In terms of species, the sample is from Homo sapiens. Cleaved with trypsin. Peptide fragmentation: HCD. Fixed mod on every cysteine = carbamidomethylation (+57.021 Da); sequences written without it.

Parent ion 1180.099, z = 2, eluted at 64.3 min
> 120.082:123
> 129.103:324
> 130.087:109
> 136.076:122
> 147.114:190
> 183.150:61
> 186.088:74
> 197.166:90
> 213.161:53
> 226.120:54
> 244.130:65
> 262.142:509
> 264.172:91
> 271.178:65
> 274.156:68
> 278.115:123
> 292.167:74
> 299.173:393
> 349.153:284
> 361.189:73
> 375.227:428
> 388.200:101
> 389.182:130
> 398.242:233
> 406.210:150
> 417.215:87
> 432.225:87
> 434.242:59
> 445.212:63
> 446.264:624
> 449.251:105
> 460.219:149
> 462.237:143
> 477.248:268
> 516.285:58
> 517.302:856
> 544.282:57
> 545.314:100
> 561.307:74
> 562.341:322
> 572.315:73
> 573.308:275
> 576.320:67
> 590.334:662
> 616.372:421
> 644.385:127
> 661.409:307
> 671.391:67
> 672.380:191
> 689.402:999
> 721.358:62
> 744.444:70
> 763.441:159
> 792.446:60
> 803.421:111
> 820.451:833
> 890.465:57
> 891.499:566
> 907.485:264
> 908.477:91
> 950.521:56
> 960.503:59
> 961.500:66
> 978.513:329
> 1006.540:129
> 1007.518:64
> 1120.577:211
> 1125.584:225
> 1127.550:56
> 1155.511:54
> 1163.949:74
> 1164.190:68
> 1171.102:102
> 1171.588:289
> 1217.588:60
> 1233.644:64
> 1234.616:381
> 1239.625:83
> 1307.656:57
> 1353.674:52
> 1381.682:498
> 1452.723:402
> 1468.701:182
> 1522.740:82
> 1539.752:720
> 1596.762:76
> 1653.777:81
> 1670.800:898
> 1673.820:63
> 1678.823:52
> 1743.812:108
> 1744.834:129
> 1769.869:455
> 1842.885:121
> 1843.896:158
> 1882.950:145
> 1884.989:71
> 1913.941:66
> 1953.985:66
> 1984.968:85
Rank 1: KYNALVMSAFNNDAGFVAALDK (prob. 0.99)
Monoisotopic mass: 2358.1678 Da; Matched intensity: 88%; Species: Homo sapiens; Observed mass: 2358.183 Da; Residues whose order the peaks leave open: K1-Y2
Fragment ions: y1 = 147.114, y2 = 262.142, y3 = 375.227, y4 = 446.264, y5 = 517.302, y6 = 616.372, y7 = 763.441, y9 = 891.499, y11 = 1120.577, y12 = 1234.616, y13 = 1381.682, y14 = 1452.723, y16 = 1670.800, y17 = 1769.869, y18 = 1882.950, y19 = 1953.985, b2 = 292.167, b3 = 406.210, b4 = 477.248, b5 = 590.334, b6 = 689.402, b7 = 820.451, b8 = 907.485, b9 = 978.513, b10 = 1125.584, b11 = 1239.625, b12 = 1353.674, b13 = 1468.701, b14 = 1539.752, b15 = 1596.762, b16 = 1743.812, b17 = 1842.885, b18 = 1913.941, b19 = 1984.968, y1-H2O = 129.103, y1-NH3 = 130.087, y2-H2O = 244.130, y12-NH3 = 1217.588, y15-NH3 = 1522.740, y16-NH3 = 1653.777, b2-H2O = 274.156, b3-H2O = 388.200, b3-NH3 = 389.182, b4-NH3 = 460.219, b5-NH3 = 573.308, b6-H2O = 671.391, b6-NH3 = 672.380, b7-NH3 = 803.421, b9-H2O = 960.503, a2 = 264.172, a4 = 449.251, a5 = 562.341, a6 = 661.409, a7 = 792.446, a9 = 950.521, prec-H2O²⁺ = 1171.102, prec-NH3²⁺ = 1171.588, NA internal = 186.088, LV internal = 213.161, YN internal = 278.115, NAL internal = 299.173, YNA internal = 349.153, NALV internal = 398.242, YNAL internal = 462.237, Imm-F = 120.082, Imm-Y = 136.076, b9-H2O M+1 = 961.500, b17 M+1 = 1843.896